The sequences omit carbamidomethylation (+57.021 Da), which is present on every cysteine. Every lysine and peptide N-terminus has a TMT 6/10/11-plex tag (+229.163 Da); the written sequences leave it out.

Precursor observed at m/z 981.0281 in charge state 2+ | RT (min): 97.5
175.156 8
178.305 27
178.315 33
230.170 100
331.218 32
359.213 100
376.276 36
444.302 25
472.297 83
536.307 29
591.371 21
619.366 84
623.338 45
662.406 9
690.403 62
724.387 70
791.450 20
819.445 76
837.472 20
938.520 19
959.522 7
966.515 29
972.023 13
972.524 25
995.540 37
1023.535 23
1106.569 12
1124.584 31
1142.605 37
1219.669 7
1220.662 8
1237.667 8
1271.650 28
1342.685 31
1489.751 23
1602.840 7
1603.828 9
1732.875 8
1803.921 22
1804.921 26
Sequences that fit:
1. ELFAEFGTITSCK, 0.99
PTMs: only the fixed ones; Molecular formula: C83[13C]8H143N17[15N]2O26S; Calculated mass: 1960.0381 Da; Bond coverage: 12 of 12; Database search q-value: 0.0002
Identified fragments:
* 230.170 = tag ion
* 331.218 = a1
* 359.213 = b1
* 376.276 = y1
* 444.302 = a2
* 472.297 = b2
* 536.307 = y2
* 591.371 = a3
* 619.366 = b3
* 623.338 = y3
* 662.406 = a4
* 690.403 = b4
* 724.387 = y4
* 791.450 = a5
* 819.445 = b5
* 837.472 = y5
* 938.520 = y6
* 966.515 = b6
* 972.023 = parent-H2O++
* 972.524 = parent-H2O++ M+1
* 995.540 = y7
* 1023.535 = b7
* 1106.569 = b8-H2O
* 1124.584 = b8
* 1142.605 = y8
* 1237.667 = b9
* 1271.650 = y9
* 1342.685 = y10
* 1489.751 = y11
* 1602.840 = y12

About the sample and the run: Source species: Arabidopsis thaliana. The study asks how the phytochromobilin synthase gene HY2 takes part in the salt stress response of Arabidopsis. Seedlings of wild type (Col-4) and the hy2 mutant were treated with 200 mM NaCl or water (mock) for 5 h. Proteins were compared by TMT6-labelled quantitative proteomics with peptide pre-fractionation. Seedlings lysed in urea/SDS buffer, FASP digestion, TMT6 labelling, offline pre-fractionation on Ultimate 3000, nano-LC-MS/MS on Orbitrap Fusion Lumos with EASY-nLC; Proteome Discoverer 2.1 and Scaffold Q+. Digestion enzyme: trypsin. Precursors were fragmented using HCD; instrument: Orbitrap Fusion Lumos.